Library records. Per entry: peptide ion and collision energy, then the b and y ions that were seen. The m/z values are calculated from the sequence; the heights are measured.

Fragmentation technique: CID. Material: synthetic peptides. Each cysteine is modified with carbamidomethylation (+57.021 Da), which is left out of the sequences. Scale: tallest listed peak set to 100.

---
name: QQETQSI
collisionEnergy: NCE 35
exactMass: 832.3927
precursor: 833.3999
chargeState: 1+
peak_list:
  257.1244: 5  # b2
  347.1925: 19  # y3
  386.1670: 22  # b3
  448.2402: 14  # y4
  487.2147: 30  # b4
  577.2828: 30  # y5
  615.2733: 100  # b5
  702.3053: 84  # b6
  705.3414: 5  # y6

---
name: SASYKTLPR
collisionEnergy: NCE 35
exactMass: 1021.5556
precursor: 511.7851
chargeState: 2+
peak_list:
  159.0764: 4  # b2
  175.1190: 3  # y1
  243.6554: 2  # y4^2
  246.1084: 7  # b3
  272.1717: 14  # y2
  307.7029: 7  # y5^2
  385.2558: 21  # y3
  389.2345: 15  # y6^2
  409.1718: 5  # b4
  424.7292: 8  # b8^2
  432.7505: 100  # y7^2
  468.2691: 26  # y8^2
  486.3035: 99  # y4
  537.2667: 5  # b5
  614.3984: 55  # y5
  638.3144: 8  # b6
  751.3985: 9  # b7
  777.4617: 24  # y6
  848.4512: 2  # b8
  864.4938: 19  # y7

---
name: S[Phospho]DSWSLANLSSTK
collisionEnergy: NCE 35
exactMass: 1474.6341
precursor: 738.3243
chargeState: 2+
peak_list:
  248.1605: 1  # y2
  283.0326: 5  # b2
  335.1925: 18  # y3
  370.0646: 9  # b3
  417.2400: 1  # y8^2
  422.2245: 24  # y4
  460.7560: 2  # y9^2
  535.3086: 16  # y5
  553.7957: 5  # y10^2
  556.1439: 5  # b4
  597.3117: 8  # y11^2
  643.1760: 18  # b5
  649.3515: 34  # y6
  654.8251: 5  # y12^2
  720.3887: 100  # y7
  756.2600: 4  # b6
  827.2971: 5  # b7
  833.4727: 22  # y8
  920.5048: 58  # y9
  941.3400: 4  # b8
  1054.4241: 10  # b9
  1106.5841: 16  # y10
  1141.4562: 4  # b10
  1193.6161: 2  # y11
  1228.4882: 1  # b11
  1329.5359: 3  # b12

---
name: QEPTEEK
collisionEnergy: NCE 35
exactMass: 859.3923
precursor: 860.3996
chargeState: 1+
peak_list:
  258.1085: 3  # b2
  276.1554: 6  # y2
  405.1980: 2  # y3
  506.2457: 1  # y4
  585.2515: 19  # b5
  603.2985: 100  # y5
  714.2941: 19  # b6
  732.3410: 3  # y6

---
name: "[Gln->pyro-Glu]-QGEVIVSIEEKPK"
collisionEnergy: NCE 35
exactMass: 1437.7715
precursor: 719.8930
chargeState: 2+
peak_list:
  244.1656: 6  # y2
  298.1034: 11  # b3
  372.2605: 11  # y3
  397.1718: 60  # b4
  465.2687: 2  # y8^2
  501.3031: 10  # y4
  510.2558: 56  # b5
  521.8108: 12  # y9^2
  571.3450: 8  # y10^2
  609.3243: 20  # b6
  630.3457: 24  # y5
  635.8663: 1  # y11^2
  696.3563: 4  # b7
  743.4298: 14  # y6
  809.4404: 1  # b8
  830.4618: 100  # y7
  929.5302: 83  # y8
  938.4829: 2  # b9
  1042.6143: 18  # y9

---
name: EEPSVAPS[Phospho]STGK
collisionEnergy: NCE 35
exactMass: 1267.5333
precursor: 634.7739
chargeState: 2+
peak_list:
  259.0925: 4  # b2
  356.1452: 3  # b3
  364.1548: 2  # y7^2
  392.2140: 3  # y4
  413.6890: 2  # y8^2
  457.2050: 23  # y9^2
  505.7314: 100  # y10^2
  542.2457: 34  # b5
  559.2123: 10  # y5
  570.2526: 15  # y11^2
  613.2828: 15  # b6
  656.2651: 29  # y6
  710.3356: 1  # b7
  727.3022: 47  # y7
  826.3706: 4  # y8
  877.3339: 2  # b8
  913.4026: 3  # y9
  1010.4554: 13  # y10
  1065.4136: 2  # b10
  1122.4351: 3  # b11
  1139.4980: 1  # y11

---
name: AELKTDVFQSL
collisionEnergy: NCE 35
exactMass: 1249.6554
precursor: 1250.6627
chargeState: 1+
peak_list:
  442.2660: 4  # b4
  494.2609: 2  # y4
  543.3137: 12  # b5
  593.3293: 1  # y5
  658.3406: 31  # b6
  708.3563: 2  # y6
  757.4091: 75  # b7
  809.4039: 5  # y7
  904.4775: 52  # b8
  937.4989: 25  # y8
  1032.5360: 90  # b9
  1050.5830: 100  # y9
  1119.5681: 82  # b10
  1179.6256: 4  # y10

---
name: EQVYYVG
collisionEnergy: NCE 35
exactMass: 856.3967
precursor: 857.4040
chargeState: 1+
peak_list:
  357.1768: 2  # b3
  501.2344: 5  # y4
  520.2402: 7  # b4
  600.3028: 3  # y5
  683.3035: 35  # b5
  782.3719: 100  # b6

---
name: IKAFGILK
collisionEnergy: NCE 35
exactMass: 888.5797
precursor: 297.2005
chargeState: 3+
peak_list:
  147.1128: 4  # y1
  187.1441: 4  # y3^2
  215.6548: 4  # y4^2
  242.1863: 9  # b2
  260.1969: 43  # y2
  315.7023: 9  # b6^2
  324.7076: 4  # y6^2
  373.2809: 9  # y3
  388.7551: 100  # y7^2
  430.3024: 17  # y4
  517.3133: 9  # b5

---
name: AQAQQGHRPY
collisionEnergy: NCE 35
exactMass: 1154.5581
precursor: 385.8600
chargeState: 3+
peak_list:
  200.1030: 15  # b2
  271.1401: 2  # b3
  279.1339: 1  # y2
  379.1906: 2  # y6^2
  435.2350: 2  # y3
  443.2199: 5  # y7^2
  478.7385: 100  # y8^2
  542.7678: 4  # y9^2

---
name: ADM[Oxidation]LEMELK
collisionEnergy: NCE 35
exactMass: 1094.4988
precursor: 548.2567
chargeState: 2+
peak_list:
  187.0713: 4  # b2
  260.1969: 26  # y2
  334.1067: 30  # b3
  389.2395: 22  # y3
  447.1908: 16  # b4
  455.2246: 100  # y7^2
  512.7381: 27  # y8^2
  520.2800: 52  # y4
  576.2334: 19  # b5
  649.3225: 77  # y5
  707.2739: 17  # b6
  762.4066: 72  # y6
  836.3165: 22  # b7
  909.4420: 25  # y7
  949.4005: 27  # b8
  1024.4690: 2  # y8

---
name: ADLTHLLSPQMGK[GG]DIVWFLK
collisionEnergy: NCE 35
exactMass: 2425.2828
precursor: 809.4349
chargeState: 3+
peak_list:
  260.1969: 7  # y2
  300.1554: 3  # b3
  382.7187: 1  # b7^2
  401.2031: 6  # b4
  407.2653: 17  # y3
  426.2347: 1  # b8^2
  460.7657: 2  # y7^2
  474.7611: 5  # b9^2
  538.2620: 10  # b5
  538.7904: 9  # b10^2
  581.8346: 12  # y8^2
  593.3446: 45  # y4
  604.3106: 8  # b11^2
  610.3453: 20  # y9^2
  632.8214: 11  # b12^2
  651.3461: 33  # b6
  675.8655: 51  # y10^2
  692.4130: 26  # y5
  739.8948: 7  # y11^2
  753.8903: 12  # b13^2
  764.4301: 49  # b7
  788.4213: 100  # y12^2
  831.9373: 36  # y13^2
  851.4622: 63  # b8
  867.9458: 8  # b15^2
  888.4793: 34  # y14^2
  917.4800: 16  # b16^2
  920.5240: 36  # y7
  945.0213: 23  # y15^2
  948.5149: 1  # b9
  1010.5197: 5  # b17^2
  1013.5508: 16  # y16^2
  1064.0746: 13  # y17^2
  1076.5735: 23  # b10
  1084.0538: 11  # b18^2
  1120.6167: 5  # y18^2
  1140.5959: 21  # b19^2
  1162.6619: 8  # y8
  1207.6140: 15  # b11
  1219.6833: 26  # y9
  1264.6354: 6  # b12
  1350.7239: 11  # y10